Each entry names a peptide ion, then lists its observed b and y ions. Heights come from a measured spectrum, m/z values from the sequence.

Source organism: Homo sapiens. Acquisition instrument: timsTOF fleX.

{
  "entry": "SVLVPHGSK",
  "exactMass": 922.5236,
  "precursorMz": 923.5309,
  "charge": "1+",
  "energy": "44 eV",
  "data": [[399.260, 52, "b4+"], [525.278, 100, "y5+"], [624.346, 19, "y6+"], [633.372, 39, "b6+"], [690.393, 53, "b7+"], [737.430, 20, "y7+"], [777.425, 61, "b8+"]]
}

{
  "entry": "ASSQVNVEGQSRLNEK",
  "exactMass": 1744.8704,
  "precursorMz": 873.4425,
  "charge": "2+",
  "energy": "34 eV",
  "data": [[815.389, 37, "b8+"], [874.474, 100, "y7+"], [931.496, 28, "y8+"], [1060.538, 90, "y9+"], [1356.687, 30, "b13+"]]
}

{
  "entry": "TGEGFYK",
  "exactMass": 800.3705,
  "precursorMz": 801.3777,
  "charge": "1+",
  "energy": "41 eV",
  "data": [[310.176, 100, "y2+"], [345.140, 72, "b4+"], [457.245, 43, "y3+"], [492.209, 42, "b5+"], [514.266, 26, "y4+"], [655.272, 49, "b6+"], [700.330, 59, "y6+"]]
}

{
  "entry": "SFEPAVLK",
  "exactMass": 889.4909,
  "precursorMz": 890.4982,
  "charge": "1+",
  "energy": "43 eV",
  "data": [[364.150, 64, "b3+"], [527.355, 61, "y5+"], [631.309, 54, "b6+"], [656.398, 80, "y6+"], [744.393, 100, "b7+"]]
}

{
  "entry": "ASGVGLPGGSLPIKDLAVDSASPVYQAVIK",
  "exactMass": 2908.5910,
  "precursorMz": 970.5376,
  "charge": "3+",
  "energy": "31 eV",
  "data": [[315.166, 100, "b4+"], [874.483, 97, "b19++"], [917.545, 46, "y8+"], [953.518, 90, "b21++"], [997.034, 71, "b22++"], [1004.578, 15, "y9+"], [1213.171, 44, "y24++"]]
}

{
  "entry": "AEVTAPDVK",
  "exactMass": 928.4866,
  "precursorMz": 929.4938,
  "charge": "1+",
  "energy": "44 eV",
  "data": [[246.181, 47, "y2+"], [458.261, 57, "y4+"], [472.240, 22, "b5+"], [529.298, 51, "y5+"], [630.346, 9, "y6+"], [684.320, 47, "b7+"], [783.388, 100, "b8+"]]
}